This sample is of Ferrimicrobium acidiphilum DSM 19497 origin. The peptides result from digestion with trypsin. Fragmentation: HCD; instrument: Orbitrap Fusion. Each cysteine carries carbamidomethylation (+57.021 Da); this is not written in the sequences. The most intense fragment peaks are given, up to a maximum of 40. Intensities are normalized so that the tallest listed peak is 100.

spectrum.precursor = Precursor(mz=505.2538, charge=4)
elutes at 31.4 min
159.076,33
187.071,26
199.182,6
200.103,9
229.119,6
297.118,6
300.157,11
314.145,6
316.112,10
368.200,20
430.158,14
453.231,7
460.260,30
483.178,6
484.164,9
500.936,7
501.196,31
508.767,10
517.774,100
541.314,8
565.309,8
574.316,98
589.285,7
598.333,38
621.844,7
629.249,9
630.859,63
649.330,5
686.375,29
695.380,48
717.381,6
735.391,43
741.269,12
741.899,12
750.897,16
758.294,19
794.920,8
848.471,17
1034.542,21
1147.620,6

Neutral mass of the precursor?
2016.986 Da, calculated as (m/z − 1.00728) × 4.

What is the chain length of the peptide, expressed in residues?
Its length is 19 residues.

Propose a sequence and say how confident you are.
DAENAQELIDAIHGHTGVK
ID confidence: secure, 99%
Runners-up: none

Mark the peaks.
541.31 -> y5+, 598.33 -> y6+, 735.39 -> y7+, 368.20 -> y7++, 848.47 -> y8+, 460.26 -> y9++, 1034.54 -> y10+, 517.77 -> y10++, 1147.62 -> y11+, 574.32 -> y11++, 630.86 -> y12++, 695.38 -> y13++, 794.92 -> y15++, 187.07 -> b2+, 316.11 -> b3+, 430.16 -> b4+, 501.20 -> b5+, 629.25 -> b6+, 758.29 -> b7+, 717.38 -> y7-H2O+, 508.77 -> y10-H2O++, 565.31 -> y11-H2O++, 686.38 -> y13-H2O++, 750.90 -> y14-NH3++, 484.16 -> b5-NH3+, 741.27 -> b7-NH3+, 159.08 -> a2+, 200.10 -> int(AQ), 229.12 -> int(ID), 300.16 -> int(IDA), 314.15 -> int(NAQ)

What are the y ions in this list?
y5, y6, y7, y8, y9, y10, y11, y12, y13 and y15.

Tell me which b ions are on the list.
b2, b3, b4, b5, b6 and b7.

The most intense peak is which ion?
m/z 517.774 is assigned as y10++, that is, the last 10 residues (DAIHGHTGVK), charge 2+.